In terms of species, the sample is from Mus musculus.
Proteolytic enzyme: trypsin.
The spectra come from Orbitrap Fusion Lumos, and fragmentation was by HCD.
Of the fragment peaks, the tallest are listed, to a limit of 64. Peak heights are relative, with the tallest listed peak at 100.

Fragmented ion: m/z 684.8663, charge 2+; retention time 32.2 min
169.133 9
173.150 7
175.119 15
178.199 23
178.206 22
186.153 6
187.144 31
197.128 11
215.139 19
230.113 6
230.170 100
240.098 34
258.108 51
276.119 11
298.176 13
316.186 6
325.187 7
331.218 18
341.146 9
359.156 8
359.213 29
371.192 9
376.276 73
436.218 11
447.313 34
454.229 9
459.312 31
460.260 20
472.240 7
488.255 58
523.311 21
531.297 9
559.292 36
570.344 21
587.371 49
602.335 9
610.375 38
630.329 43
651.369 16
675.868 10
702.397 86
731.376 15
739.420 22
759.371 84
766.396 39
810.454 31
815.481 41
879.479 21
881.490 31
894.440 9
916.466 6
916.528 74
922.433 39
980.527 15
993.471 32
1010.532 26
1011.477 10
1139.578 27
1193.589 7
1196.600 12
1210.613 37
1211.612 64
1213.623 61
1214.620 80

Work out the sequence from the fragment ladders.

The precursor ion at m/z 684.8663 carries charge 2+, so its neutral mass is 1367.718 Da.

Here is the y series, read from the C-terminus and starting from water plus a proton (19.018):
y1 376.276: +357.258 = K(+229.16)
y2 523.311: +147.035 = M(+15.99)
y3 651.369: +128.058 = Q
y4 766.396: +115.027 = D
y5 879.479: +113.083 = L/I
y6 980.527: +101.048 = T
The gap from the last y ion to the whole peptide (MH+) is 388.20, which corresponds to a stretch of undetermined residues

These steps get as far as <388.20>TLDQM(+15.99)K(+229.16), leaving the gaps open. Each L may be isoleucine.

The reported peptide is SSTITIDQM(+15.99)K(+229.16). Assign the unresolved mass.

The gap of 388.20 is SSTI, calculated 388.196.
Total: 1367.717 Da calculated, 1367.718 Da from the precursor.

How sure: high, 99%
Peak annotations: 230.17 intact tag, 258.11 b3-H2O, 276.12 b3, 371.19 b4-H2O, 376.28 y1, 459.31 y2-CH4SO, 472.24 b5-H2O, 523.31 y2, 587.37 y3-CH4SO, 651.37 y3, 702.40 y4-CH4SO, 766.40 y4, 815.48 y5-CH4SO, 879.48 y5, 916.53 y6-CH4SO, 980.53 y6